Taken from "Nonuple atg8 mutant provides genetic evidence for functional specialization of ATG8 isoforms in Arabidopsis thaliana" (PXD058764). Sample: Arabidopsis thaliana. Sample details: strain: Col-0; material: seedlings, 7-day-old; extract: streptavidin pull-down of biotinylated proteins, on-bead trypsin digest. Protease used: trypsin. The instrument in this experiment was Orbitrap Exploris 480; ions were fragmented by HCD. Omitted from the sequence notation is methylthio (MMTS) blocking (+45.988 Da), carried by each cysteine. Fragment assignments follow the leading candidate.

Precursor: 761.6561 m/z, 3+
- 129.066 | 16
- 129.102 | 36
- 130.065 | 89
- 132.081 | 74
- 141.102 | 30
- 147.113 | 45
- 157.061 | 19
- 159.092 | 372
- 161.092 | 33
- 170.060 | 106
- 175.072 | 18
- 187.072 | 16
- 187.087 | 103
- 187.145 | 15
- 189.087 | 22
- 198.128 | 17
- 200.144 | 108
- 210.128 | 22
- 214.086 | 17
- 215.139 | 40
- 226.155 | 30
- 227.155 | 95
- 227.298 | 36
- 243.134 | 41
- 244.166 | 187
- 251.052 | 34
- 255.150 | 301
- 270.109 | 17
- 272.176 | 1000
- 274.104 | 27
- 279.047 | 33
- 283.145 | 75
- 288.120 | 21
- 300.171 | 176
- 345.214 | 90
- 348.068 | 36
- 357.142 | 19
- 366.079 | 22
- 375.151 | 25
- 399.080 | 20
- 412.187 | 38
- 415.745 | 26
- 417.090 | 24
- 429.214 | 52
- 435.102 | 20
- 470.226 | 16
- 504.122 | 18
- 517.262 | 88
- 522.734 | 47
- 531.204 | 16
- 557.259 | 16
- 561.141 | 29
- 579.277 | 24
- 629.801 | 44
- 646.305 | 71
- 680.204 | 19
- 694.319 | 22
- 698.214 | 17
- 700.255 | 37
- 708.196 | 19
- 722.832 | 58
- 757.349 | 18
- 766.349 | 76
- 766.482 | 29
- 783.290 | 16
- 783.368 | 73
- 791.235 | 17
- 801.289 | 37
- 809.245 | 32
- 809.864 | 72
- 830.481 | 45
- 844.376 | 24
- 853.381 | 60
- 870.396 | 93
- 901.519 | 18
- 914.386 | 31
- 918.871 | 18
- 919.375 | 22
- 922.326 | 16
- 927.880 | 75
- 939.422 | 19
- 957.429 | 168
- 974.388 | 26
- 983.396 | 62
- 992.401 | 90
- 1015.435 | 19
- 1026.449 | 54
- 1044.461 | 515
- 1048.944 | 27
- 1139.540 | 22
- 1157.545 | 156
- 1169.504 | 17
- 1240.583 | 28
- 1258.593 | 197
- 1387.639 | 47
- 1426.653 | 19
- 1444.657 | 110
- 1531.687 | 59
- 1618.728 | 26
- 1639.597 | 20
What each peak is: 147.11 = y1 +K | 244.17 = y2 +P | 345.21 = y3 +T | 517.26 = y5 +GD | 646.31 = y6 +E | 783.37 = y7 +H | 870.40 = y8 +S | 957.43 = y9 +S | 1044.46 = y10 +S | 522.73 = y10++ | 1157.55 = y11 +I | 579.28 = y11++ | 1258.59 = y12 +T | 629.80 = y12++ | 1387.64 = y13 +E | 694.32 = y13++ | 1444.66 = y14 +G | 722.83 = y14++ | 1531.69 = y15 +S | 766.35 = y15++ | 1618.73 = y16 +S | 809.86 = y16++ | 853.38 = y17++ +S | 927.88 = y18++ +C | 992.40 = y19++ +E | 1048.94 = y20++ +I | 300.17 = b2 +WI | 429.21 = b3 +E | 129.10 = y1-H2O | 226.16 = y2-H2O | 939.42 = y9-H2O | 1026.45 = y10-H2O | 1139.54 = y11-H2O | 1240.58 = y12-H2O | 1426.65 = y14-H2O | 757.35 = y15-H2O++ | 844.38 = y17-H2O++ | 918.87 = y18-H2O++ | 983.40 = y19-H2O++ | 272.18 = a2 | 157.06 = SS-H2O internal | 175.07 = SS internal | 187.07 = GE internal | 187.15 = TI-CO internal | 215.14 = TI internal | 243.13 = IE internal | 251.05 = EC-CO internal | 270.11 = GET-H2O internal | 274.10 = SGE internal | 279.05 = EC internal | 288.12 = GET internal | 348.07 = ECS-H2O internal | 366.08 = ECS internal | 375.15 = SGET internal | 159.09 = Imm-W | 919.38 = y18-H2O++ 13C
Top candidate: WIECSSSGETISSSHEGDTPK, secure, 99%
Mods: only the fixed ones; Chemical formula: C93H143N25O38S2